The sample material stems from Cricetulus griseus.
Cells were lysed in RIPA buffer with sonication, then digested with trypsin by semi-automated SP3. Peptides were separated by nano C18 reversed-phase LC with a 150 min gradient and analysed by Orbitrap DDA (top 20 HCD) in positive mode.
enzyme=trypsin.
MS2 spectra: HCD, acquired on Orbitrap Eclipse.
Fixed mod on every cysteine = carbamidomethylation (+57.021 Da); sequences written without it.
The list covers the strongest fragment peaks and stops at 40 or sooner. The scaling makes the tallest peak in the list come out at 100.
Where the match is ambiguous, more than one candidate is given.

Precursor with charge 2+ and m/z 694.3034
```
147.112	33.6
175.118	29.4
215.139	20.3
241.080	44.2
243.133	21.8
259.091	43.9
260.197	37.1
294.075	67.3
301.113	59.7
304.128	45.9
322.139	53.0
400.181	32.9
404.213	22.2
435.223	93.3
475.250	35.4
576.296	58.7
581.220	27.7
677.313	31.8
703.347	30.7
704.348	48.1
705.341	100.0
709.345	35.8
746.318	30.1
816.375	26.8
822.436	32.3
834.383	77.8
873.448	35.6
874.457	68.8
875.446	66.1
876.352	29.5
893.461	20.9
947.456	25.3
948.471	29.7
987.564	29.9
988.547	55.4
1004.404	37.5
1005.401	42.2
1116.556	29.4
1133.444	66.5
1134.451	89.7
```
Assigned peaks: y2 at 294.075, b6 at 709.345, b7 at 822.436, b8-H2O at 875.446, b8 at 893.461
Sequence: QAHLCVLASNCD (75%)